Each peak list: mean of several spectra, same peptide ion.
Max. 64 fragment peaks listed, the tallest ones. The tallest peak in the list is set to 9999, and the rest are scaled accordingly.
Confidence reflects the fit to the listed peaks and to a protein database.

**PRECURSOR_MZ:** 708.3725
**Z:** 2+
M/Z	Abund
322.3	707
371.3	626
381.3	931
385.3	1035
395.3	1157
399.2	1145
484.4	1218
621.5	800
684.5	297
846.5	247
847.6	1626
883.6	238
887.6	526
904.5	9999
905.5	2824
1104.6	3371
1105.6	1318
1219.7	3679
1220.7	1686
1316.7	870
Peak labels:
847.6: y8
904.5: y9
1104.6: y11
1219.7: y12
1316.7: y13
399.2: b4
883.6: b9
887.6: y9-NH3
381.3: b4-H2O
484.4: a5
905.5: y9 M+1
1105.6: y11 M+1
1220.7: y12 M+1
Interpretation: VPDSIGNLSGSELK (prob. 99%)
Chemical formula: C60H102N16O23
Backbone bonds with an ion: 7 of 13

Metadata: In terms of species, the sample is from Zea mays. MS/MS fragmentation: HCD. Fragments were measured at unit resolution, so match them within 0.5 m/z.